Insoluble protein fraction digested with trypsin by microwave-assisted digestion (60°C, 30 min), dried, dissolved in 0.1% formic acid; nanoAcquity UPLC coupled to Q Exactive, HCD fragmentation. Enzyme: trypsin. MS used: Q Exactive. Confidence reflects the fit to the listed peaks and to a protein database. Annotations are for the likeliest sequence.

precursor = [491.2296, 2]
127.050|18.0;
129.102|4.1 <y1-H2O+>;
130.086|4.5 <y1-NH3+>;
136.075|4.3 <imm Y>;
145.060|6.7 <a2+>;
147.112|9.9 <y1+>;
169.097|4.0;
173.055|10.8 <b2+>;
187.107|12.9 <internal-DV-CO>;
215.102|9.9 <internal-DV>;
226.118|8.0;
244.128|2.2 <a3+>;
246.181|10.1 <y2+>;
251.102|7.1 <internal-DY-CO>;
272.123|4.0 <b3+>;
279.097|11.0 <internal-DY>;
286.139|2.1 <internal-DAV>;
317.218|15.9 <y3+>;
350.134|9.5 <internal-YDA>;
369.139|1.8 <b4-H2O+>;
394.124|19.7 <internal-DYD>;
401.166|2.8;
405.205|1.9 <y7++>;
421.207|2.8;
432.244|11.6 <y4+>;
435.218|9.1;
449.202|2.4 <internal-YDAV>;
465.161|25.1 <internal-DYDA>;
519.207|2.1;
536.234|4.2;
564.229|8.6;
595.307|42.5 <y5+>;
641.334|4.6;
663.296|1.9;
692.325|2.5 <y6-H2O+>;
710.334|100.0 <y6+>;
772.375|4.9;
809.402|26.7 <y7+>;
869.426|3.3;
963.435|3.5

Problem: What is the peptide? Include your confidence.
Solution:
- GDVDYDAVK 99%

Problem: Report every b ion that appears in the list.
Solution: b2 and b3.

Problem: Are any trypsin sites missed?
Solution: Missed cleavages: none.

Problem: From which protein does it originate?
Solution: Bifunctional protein FolD (folD, Q99V34), residues 241 to 249.

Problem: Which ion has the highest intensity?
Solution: Ion: y6+. m/z: 710.334. Corresponds to the last 6 residues (DYDAVK), charge 1+.